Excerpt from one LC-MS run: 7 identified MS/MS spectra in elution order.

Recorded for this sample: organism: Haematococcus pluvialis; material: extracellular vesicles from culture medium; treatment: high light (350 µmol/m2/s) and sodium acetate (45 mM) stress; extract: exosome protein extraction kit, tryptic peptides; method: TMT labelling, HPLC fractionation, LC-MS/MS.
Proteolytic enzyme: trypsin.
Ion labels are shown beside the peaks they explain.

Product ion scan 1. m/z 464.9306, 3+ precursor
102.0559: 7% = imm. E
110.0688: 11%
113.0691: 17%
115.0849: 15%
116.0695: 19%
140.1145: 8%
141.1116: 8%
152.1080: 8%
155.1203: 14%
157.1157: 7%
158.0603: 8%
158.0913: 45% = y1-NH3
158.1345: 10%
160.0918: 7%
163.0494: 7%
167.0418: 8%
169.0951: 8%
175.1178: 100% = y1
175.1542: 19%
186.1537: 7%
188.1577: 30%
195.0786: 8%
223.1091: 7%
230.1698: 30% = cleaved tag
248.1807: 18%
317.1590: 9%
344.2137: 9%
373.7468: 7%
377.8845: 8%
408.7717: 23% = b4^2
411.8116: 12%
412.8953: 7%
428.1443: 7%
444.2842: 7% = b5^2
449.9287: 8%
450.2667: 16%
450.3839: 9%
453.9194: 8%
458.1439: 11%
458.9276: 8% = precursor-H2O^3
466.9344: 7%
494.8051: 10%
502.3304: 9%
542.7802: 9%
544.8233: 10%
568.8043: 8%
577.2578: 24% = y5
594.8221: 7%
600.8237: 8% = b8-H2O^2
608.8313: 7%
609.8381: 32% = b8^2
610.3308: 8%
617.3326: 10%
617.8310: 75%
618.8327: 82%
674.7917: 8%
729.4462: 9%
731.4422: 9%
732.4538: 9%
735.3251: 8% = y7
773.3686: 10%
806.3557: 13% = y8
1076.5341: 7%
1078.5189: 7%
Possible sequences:
1. (tmt)-K(tmt)ASAAESDR: near certain
Calculated monoisotopic mass: 1391.7774 Da; Matched intensity: 32%; Bond coverage: 5 of 8; Protein: Protein kinase domain-containing protein (HaLaN_24613, A0A699ZYW7)

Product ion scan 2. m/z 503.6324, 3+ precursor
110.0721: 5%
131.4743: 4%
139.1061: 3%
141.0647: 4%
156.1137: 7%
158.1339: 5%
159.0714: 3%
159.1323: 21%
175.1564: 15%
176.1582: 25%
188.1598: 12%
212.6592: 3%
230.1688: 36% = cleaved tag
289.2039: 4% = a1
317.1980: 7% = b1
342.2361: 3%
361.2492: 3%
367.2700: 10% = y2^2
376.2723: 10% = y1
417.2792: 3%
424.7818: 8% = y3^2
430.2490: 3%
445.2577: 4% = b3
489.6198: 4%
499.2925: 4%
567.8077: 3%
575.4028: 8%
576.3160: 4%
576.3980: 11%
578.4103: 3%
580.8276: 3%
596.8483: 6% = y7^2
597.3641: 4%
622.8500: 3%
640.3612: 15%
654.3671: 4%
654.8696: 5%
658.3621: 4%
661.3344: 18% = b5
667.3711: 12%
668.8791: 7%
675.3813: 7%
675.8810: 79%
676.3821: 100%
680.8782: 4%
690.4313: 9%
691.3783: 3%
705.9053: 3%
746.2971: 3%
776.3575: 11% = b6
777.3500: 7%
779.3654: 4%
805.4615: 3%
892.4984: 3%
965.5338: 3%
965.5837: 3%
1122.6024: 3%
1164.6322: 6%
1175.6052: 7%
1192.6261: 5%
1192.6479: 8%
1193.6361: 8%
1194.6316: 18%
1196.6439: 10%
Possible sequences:
1. (tmt)-SAGTDDK(tmt)K(tmt): very likely
Calculated monoisotopic mass: 1507.8815 Da; Matched intensity: 18%; Bond coverage: 5 of 7; Protein: Putative Co-chaperone protein hscB like protein (HaLaN_13109, A0A699ZBL7)

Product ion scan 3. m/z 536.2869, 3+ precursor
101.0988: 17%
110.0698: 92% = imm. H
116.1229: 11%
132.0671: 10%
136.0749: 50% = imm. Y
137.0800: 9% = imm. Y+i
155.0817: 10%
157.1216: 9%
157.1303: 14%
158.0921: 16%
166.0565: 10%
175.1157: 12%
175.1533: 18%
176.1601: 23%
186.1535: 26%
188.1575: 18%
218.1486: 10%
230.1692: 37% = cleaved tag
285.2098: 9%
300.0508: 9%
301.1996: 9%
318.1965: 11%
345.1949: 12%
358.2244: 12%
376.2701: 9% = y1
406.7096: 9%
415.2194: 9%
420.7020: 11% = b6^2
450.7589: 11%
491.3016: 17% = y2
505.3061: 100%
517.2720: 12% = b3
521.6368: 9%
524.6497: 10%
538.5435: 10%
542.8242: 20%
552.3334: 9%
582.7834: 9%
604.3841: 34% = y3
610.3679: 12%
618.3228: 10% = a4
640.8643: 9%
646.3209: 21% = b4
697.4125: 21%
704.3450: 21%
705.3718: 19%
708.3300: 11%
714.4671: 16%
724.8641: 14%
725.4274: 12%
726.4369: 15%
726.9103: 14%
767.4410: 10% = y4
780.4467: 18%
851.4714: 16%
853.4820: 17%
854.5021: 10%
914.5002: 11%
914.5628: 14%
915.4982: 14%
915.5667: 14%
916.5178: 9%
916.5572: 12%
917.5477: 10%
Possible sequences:
1. (tmt)-EASEGHYIDK(tmt): near certain
Calculated monoisotopic mass: 1605.8404 Da; Matched intensity: 29%; Bond coverage: 6 of 9

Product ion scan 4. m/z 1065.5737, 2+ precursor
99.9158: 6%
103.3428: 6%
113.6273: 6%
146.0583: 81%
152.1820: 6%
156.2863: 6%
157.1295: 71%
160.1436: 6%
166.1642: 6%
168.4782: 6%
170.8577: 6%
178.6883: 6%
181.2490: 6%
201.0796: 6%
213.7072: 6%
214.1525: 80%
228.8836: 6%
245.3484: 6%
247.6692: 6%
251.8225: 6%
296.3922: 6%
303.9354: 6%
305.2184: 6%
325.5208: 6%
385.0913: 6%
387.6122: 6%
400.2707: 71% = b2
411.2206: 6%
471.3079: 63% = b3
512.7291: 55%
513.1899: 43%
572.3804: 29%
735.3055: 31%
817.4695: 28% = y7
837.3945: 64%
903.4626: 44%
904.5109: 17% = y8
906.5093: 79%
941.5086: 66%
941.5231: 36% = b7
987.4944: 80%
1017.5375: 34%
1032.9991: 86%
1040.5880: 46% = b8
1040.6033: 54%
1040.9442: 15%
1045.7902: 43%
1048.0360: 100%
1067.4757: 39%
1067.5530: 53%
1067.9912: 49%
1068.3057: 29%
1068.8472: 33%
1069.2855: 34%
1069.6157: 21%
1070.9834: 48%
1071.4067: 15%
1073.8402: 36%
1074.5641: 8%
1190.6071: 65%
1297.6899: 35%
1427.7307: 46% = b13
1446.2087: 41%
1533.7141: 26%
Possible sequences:
1. (tmt)-AVAQLNDVDASGGGQAAK(tmt): very likely
Calculated monoisotopic mass: 2129.1482 Da; Matched intensity: 15%; Bond coverage: 7 of 17; Protein: Uncharacterized protein (HaLaN_29580, A0A6A0ADA1)

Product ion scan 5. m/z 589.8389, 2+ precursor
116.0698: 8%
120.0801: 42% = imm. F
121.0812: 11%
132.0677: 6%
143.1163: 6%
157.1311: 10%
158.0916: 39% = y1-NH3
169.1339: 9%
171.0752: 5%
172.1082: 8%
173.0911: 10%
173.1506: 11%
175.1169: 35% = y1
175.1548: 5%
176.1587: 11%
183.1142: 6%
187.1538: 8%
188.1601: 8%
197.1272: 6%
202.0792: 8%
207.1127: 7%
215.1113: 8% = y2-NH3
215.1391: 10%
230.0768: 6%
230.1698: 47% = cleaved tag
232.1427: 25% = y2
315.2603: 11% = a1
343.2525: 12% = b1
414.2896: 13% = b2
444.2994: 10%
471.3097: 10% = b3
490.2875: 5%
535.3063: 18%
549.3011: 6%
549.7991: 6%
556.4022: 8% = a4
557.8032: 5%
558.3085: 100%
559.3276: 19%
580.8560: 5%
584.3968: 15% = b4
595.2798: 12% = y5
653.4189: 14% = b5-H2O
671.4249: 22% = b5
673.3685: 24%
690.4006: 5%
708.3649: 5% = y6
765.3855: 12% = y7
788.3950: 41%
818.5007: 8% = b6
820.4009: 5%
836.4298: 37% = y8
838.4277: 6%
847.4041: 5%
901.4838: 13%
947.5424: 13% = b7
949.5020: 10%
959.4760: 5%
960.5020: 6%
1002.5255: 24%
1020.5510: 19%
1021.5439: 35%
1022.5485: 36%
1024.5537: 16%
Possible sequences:
1. (tmt)-IAGISFEGR: near certain
Calculated monoisotopic mass: 1177.6658 Da; Matched intensity: 40%; Bond coverage: 8 of 8

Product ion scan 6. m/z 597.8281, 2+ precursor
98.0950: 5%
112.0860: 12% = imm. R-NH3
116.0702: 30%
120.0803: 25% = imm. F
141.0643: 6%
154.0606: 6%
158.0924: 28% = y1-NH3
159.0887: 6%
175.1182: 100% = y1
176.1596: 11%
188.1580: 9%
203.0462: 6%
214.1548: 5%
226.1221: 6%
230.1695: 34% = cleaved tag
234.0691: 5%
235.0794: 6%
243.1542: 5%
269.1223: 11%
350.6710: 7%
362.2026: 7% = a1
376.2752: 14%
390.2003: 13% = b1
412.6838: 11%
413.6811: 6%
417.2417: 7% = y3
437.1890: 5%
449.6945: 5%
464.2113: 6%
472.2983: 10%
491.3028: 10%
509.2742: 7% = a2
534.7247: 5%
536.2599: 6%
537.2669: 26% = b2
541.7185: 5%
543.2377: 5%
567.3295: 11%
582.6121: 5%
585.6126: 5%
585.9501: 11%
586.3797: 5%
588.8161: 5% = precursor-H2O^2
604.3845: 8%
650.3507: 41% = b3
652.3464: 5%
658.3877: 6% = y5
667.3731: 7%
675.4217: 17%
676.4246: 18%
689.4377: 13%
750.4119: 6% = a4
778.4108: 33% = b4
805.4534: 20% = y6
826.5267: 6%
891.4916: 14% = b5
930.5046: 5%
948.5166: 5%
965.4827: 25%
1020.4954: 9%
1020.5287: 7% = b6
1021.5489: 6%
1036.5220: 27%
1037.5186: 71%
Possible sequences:
1. (tmt)-C(cam)FLQLER: near certain
Calculated monoisotopic mass: 1193.6430 Da; Matched intensity: 45%; Bond coverage: 6 of 6; Protein: Uncharacterized protein (HaLaN_12984, A0A699Z1X8)

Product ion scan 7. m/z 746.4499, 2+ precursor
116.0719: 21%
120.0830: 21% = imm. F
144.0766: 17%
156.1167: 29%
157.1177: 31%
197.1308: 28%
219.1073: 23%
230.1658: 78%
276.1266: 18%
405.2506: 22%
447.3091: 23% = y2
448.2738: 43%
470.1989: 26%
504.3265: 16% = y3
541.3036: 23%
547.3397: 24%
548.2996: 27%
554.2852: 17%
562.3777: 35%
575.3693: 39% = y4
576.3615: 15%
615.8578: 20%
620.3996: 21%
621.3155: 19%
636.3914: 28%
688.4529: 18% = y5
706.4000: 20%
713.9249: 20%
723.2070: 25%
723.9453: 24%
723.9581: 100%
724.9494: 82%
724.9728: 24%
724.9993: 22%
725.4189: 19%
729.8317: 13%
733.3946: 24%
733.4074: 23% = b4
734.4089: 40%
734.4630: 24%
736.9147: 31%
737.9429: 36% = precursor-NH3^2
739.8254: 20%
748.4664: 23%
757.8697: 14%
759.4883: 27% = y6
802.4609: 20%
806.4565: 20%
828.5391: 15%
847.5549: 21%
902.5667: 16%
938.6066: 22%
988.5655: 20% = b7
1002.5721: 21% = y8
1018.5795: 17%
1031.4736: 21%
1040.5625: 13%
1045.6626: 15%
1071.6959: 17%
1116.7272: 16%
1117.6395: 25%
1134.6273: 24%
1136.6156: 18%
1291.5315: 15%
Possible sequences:
1. (tmt)-LFQDALAGAK(tmt): near certain
Calculated monoisotopic mass: 1490.8863 Da; Matched intensity: 15%; Bond coverage: 6 of 9